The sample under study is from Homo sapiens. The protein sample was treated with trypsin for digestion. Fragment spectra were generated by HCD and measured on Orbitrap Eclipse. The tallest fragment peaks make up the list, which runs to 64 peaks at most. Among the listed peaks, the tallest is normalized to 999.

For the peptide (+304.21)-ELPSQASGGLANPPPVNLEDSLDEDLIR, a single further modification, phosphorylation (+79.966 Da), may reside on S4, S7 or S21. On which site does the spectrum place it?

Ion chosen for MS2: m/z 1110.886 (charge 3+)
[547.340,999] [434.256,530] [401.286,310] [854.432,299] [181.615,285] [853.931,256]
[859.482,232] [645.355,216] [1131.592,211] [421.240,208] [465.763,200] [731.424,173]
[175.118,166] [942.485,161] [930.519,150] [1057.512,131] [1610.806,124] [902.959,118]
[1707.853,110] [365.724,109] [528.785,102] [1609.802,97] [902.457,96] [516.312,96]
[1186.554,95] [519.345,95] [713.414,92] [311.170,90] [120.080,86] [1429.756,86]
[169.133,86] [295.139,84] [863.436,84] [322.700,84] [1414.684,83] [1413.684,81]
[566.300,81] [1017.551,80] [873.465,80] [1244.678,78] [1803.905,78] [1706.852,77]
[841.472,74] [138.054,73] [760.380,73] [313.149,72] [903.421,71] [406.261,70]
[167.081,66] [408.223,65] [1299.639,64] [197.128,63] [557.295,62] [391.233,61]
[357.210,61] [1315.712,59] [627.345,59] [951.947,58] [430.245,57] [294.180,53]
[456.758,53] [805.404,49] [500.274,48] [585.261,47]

It sits on S21: (+304.21)-ELPSQASGGLANPPPVNLEDS(+79.97)LDEDLIR. The fragment evidence, b7 at 1017.551, b9 at 1131.592 and b12 at 1429.756, agrees with S21 but not with S7. b4 at 731.424, b5 at 859.482 and b9 at 1131.592 will fit S21 but will not fit S4.

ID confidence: 0.99
Ions assigned:
- 547.340: b2
- 434.256: b1
- 401.286: y3
- 854.432: y15-H3PO4++ M+1
- 853.931: y15-H3PO4++
- 859.482: b5
- 645.355: y5
- 1131.592: b9
- 731.424: b4
- 175.118: y1
- 942.485: y8-H3PO4
- 930.519: b6
- 1057.512: y9-H3PO4
- 1610.806: y14-H3PO4 M+1
- 902.959: y16-H3PO4++ M+1
- 1707.853: y15-H3PO4 M+1
- 1609.802: y14-H3PO4
- 902.457: y16-H3PO4++
- 516.312: y4
- 1186.554: y10-H3PO4
- 519.345: a2
- 713.414: b4-H2O
- 311.170: internal PVN
- 1429.756: b12
- 169.133: internal PV-CO
- 295.139: internal PSQ-H2O
- 1414.684: y12-H3PO4 M+1
- 1413.684: y12-H3PO4
- 1017.551: b7
- 873.465: y7
- 1244.678: b10
- 1803.905: y16-H3PO4
- 1706.852: y15-H3PO4
- 841.472: b5-H2O
- 760.380: y6
- 313.149: internal PSQ
- 406.261: a1
- 408.223: internal PPVN
- 1299.639: y11-H3PO4
- 197.128: internal PV
- 391.233: internal PPPV
- 1315.712: b11
- 627.345: y5-H2O
- 294.180: internal PPV
- 805.404: y14-H3PO4++